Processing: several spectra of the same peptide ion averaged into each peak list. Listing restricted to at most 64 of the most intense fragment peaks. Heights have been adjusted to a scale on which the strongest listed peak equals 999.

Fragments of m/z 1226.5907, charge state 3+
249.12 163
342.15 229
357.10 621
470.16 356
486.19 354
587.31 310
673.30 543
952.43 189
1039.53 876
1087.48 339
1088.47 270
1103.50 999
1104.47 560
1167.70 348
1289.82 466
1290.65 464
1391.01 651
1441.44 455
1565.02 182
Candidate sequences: {"VWAETFYAMAEN[Deamidated]NVM[Oxidation]FEGILLKPSM[Oxidation]VTPGAEAK": "speculative, 35%", "VWAETFYAMAENN[Deamidated]VM[Oxidation]FEGILLKPSM[Oxidation]VTPGAEAK": "speculative, 35%", "VWAETFYAM[Oxidation]AENN[Deamidated]VMFEGILLKPSM[Oxidation]VTPGAEAK": "speculative, 15%"}
Marked peaks, taking the likeliest candidate:
673.30  y7
1103.50  y11
1289.82  y24++
1391.01  y26++
357.10  b3
486.19  b4
587.31  b5
1167.70  b20++
952.43  y18++ or b16-H2O++
1104.47  y11 iso1

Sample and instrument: The analysed material came from Zea mays. Peptide fragmentation: HCD. Expect fragment mass errors of up to 0.5 m/z.